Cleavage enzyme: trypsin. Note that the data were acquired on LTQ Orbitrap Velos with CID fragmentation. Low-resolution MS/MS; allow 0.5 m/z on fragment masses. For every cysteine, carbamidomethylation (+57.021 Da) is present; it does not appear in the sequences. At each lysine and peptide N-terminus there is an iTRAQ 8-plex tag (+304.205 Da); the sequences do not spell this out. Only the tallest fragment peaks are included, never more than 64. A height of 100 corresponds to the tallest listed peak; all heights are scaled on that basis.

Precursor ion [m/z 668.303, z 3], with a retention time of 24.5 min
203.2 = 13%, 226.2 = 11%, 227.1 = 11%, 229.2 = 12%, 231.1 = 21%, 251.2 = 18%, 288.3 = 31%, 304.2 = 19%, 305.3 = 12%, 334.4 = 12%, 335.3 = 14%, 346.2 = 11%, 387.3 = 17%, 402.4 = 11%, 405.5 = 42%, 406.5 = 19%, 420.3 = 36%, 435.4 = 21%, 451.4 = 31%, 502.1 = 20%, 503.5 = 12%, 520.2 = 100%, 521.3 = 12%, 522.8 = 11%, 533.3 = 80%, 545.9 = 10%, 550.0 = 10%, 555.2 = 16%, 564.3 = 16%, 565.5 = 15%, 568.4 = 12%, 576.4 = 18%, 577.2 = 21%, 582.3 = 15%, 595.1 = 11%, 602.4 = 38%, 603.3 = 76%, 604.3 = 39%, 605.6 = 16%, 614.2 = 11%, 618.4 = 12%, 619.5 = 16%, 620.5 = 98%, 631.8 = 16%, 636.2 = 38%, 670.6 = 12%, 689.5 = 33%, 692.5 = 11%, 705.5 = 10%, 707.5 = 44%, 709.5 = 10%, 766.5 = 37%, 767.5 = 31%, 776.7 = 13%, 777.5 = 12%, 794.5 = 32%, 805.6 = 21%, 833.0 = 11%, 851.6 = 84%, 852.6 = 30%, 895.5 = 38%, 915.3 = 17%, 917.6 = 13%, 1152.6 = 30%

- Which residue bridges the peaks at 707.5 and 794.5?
  Observed difference: 87.0. Matching residue: serine (S). Residue mass: 87.0.

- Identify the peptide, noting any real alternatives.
  DISSSGPCEVM(+15.99)DTER (prob. 99%)

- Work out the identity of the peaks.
  y(2) = 304.2, y(3) = 405.5, y(3)++ = 203.2, y(4) = 520.2, y(5)++ = 334.4, y(6) = 766.5, y(7) = 895.5, y(9) = 1152.6, y(9)++ = 577.2, y(10)++ = 605.6, y(12)++ = 692.5, b(1) = 420.3, b(2) = 533.3, b(3) = 620.5, b(4) = 707.5, b(5) = 794.5, b(6) = 851.6, b(8)++ = 555.2, b(9)++ = 619.5, b(14)++ = 915.3, y(3)-H2O = 387.3, b(3)-H2O = 602.4, b(4)-H2O = 689.5, b(8)-H2O++ = 545.9, y(4) isotope = 521.3, b(6) isotope = 852.6

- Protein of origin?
  peptidylprolyl isomerase (Fkbp15, A0A8I6A7U0, Rattus norvegicus), residues 1125 to 1139.